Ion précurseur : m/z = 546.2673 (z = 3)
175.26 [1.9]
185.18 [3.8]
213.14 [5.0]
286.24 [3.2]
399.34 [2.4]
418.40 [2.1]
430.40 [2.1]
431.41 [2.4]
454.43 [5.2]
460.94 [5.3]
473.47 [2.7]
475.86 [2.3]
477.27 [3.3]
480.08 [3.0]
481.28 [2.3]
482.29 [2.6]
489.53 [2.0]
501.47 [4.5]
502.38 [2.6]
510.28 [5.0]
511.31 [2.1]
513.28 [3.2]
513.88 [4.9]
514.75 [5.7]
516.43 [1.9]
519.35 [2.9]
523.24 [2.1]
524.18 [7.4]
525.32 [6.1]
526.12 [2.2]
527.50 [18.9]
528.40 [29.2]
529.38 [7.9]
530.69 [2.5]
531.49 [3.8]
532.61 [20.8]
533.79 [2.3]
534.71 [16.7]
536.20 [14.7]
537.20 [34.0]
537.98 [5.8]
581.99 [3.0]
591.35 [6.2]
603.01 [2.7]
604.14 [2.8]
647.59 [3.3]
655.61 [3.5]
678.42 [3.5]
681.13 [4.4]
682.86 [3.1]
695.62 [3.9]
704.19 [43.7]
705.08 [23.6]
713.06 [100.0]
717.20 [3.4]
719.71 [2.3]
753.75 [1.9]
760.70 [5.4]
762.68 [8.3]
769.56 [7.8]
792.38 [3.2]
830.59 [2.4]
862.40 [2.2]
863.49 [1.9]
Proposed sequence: VIDM[Oxidation]LEKNSNDNTK (confidence 0.99)
Mods: oxidation on M4
Monoisotopic mass: 1635.7774 Da
Mass error: +1.6 ppm
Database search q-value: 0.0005
Stretches of unproven order: V1-I2, D3-E6, D11-K14
Peak labels: 713.06 (y12++); 704.19 (y12-H2O++ or y12-NH3++); 591.35 (y5); 213.14 (b2); 185.18 (a2); 678.42 (y6); 717.20 (b6); 477.27 (y4); 792.38 (y7)

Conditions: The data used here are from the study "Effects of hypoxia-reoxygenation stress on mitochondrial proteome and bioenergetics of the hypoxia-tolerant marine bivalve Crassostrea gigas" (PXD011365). The material is from Magallana gigas. Experimental condition: material: gill mitochondria. Proteins were digested with trypsin. Method used for fragmentation: CID. Fragment m/z values are accurate only to about 0.5.